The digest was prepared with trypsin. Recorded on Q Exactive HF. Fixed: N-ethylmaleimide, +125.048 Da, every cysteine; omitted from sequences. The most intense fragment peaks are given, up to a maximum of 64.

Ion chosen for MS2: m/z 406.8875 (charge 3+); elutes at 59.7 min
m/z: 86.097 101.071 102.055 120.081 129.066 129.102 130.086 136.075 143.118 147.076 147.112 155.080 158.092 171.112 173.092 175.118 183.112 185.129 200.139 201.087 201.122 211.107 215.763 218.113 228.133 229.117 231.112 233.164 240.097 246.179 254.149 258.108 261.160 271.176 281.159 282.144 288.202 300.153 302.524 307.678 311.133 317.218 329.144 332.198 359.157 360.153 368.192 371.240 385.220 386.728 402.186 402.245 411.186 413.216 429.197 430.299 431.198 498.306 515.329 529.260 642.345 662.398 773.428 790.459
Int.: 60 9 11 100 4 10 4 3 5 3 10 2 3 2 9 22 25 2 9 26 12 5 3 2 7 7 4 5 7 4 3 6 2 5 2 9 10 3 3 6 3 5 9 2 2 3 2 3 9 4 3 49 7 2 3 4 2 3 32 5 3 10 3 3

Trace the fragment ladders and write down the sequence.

From precursor m/z 406.8875 and charge 3+, the neutral mass comes to 1217.641 Da.

In the y series, reading runs from the C-terminus and begins at water plus a proton (19.018):
y1 175.118: +156.100 = R
y2 288.202: +113.084 = L/I
y3 402.245: +114.043 = N
y4 515.329: +113.084 = L/I
y5 662.398: +147.069 = F
y6 790.459: +128.061 = Q
Gap from the last y ion to MH+: 428.19 = an unassigned stretch

The b series goes from the N-terminus, and its starting value is a proton (1.007):
b2 229.117: +228.110 = possibly D + L/I, or E + V, or M + P (order not shown)
b3 300.153: +71.036 = A
b4 429.197: +129.044 = E

Putting the steps together: (228.110 Da)AEQFLNLR. This is not a full sequence. L stands for leucine or isoleucine, which have the same mass.

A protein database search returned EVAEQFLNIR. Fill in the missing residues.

EV weighs 228.111, for the gap of 228.110.
The peptide's calculated mass is 1217.640 Da.

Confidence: 99%
Assignments: 175.118 = y1, 288.202 = y2, 402.245 = y3, 515.329 = y4, 662.398 = y5, 790.459 = y6, 229.117 = b2, 300.153 = b3, 429.197 = b4, 158.092 = y1-NH3, 271.176 = y2-NH3, 385.220 = y3-NH3, 498.306 = y4-NH3, 773.428 = y6-NH3, 211.107 = b2-H2O, 282.144 = b3-H2O, 411.186 = b4-H2O, 102.055 = a1, 201.122 = a2, 143.118 = internal VA-CO, 171.112 = internal VA, 173.092 = internal AE-CO, 200.139 = internal LN-CO, 201.087 = internal AE, 228.133 = internal LN, 233.164 = internal FL-CO, 240.097 = internal EQ-H2O, 258.108 = internal EQ, 261.160 = internal FL, 311.133 = internal AEQ-H2O, 329.144 = internal AEQ, 86.097 = immonium L/I, 101.071 = immonium Q, 120.081 = immonium F